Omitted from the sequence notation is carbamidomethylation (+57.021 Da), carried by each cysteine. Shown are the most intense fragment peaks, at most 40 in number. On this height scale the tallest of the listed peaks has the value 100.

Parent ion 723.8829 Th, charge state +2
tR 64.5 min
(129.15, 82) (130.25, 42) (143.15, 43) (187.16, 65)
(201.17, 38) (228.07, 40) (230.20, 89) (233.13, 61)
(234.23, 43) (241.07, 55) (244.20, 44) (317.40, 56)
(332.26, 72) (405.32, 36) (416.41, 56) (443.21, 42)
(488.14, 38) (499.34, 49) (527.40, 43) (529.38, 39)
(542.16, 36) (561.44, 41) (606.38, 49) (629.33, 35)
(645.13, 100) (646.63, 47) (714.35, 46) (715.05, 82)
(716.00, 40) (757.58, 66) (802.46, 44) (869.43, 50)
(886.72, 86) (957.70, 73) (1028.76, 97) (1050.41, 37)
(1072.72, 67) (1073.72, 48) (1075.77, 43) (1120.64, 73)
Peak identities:
317.40: y3
886.72: y9
957.70: y10
1028.76: y11
645.13: y13 2+
561.44: b6
802.46: b8
715.05: precursor-H2O 2+
Assignment: GTPYAAQLAAADAVK [0.90]
Molecular formula: C64H103N17O21 | Error: -0.1 ppm | Matched intensity: 26% | Protein: Small ribosomal subunit protein uS11 (rpsK, Q9RSJ8) | Neutral mass: 1445.751 Da

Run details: enzyme=trypsin. The spectra were recorded with HCD fragmentation. Fragment m/z values are accurate only to about 0.5.